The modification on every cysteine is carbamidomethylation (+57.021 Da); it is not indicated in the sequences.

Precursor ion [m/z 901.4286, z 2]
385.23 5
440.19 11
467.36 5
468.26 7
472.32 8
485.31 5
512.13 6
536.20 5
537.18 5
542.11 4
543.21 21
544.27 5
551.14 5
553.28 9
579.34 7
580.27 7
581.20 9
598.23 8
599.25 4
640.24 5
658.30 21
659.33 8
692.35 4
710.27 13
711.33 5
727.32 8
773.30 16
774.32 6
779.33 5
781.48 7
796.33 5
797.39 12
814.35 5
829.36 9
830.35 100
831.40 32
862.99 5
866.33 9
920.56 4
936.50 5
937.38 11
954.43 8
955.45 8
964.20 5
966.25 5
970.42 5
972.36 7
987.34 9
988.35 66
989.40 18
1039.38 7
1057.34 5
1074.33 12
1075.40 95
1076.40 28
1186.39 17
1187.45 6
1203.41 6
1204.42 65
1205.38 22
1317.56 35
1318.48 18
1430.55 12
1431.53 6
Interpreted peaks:
mz,ion
385.23,y3
472.32,y4
543.21,y5
658.30,y6
773.30,y7
830.35,y8
988.35,y10
1075.40,y11
1204.42,y12
1317.56,y13
1430.55,y14
866.33,y17^2
598.23,b6
727.32,b7
814.35,b8
972.36,b10
640.24,y6-H2O
970.42,y10-H2O
1057.34,y11-H2O
1186.39,y12-H2O
468.26,b5-NH3
580.27,b6-H2O
581.20,b6-NH3
710.27,b7-NH3
796.33,b8-H2O
797.39,b8-NH3
954.43,b10-H2O
544.27,y5 isotope
659.33,y6 isotope
711.33,b7-NH3 isotope
774.32,y7 isotope
831.40,y8 isotope
989.40,y10 isotope
1076.40,y11 isotope
1205.38,y12 isotope
1318.48,y13 isotope
1431.53,y14 isotope
Peptide: AGNELLESSAGDDASSLR(+10)
Confidence in the match: very strong
Alternatives: none close
Mods: a heavy SILAC label on R18
Monoisotopic mass: 1800.8365 Da
Cleavages seen: 12 of 17
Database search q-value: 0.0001
Protein match: Microtubule-actin cross-linking factor 1, isoforms 6/7 (MACF1, O94854)
Protein positions: 2413-2430
Species: Homo sapiens
Order not shown by the fragments: G2-E4, S9-A10, S16-R18

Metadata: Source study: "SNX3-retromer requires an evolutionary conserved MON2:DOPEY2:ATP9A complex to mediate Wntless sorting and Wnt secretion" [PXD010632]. The sample was obtained from Homo sapiens. Sample details: strain: RPE-1; material: cell lysate; extract: GFP nanotrap immunoprecipitation; silac channels: GFP (light), GFP-SNX3 (medium), GFP-SNX12 (heavy). Peptides were produced with trypsin as the protease. These are CID spectra acquired on LTQ Orbitrap Velos. Fragment m/z values are accurate only to about 0.5.